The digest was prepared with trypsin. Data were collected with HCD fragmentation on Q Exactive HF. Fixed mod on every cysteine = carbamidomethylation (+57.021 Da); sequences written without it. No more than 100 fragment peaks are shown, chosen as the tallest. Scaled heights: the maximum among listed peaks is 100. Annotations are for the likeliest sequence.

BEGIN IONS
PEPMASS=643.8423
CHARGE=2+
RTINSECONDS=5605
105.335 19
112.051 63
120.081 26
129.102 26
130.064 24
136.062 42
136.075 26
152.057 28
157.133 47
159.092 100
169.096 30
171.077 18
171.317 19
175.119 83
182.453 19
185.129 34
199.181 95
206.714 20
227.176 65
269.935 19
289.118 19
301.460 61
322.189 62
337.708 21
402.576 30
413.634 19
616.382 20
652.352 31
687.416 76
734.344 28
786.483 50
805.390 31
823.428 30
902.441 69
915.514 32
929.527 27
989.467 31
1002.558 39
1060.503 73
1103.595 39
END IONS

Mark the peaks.
* 175.12 = y1
* 734.34 = y6
* 805.39 = y7
* 902.44 = y8
* 989.47 = y9
* 1060.50 = y10
* 227.18 = b2
* 199.18 = a2

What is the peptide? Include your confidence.
LLASPALAEMDR [99%]
Further peaks fit a co-eluting peptide: ALTSEVALLQSR/2 at m/z 644.37, with b2 185.13, y5 616.38, y6 687.42, y7 786.48, y9 1002.56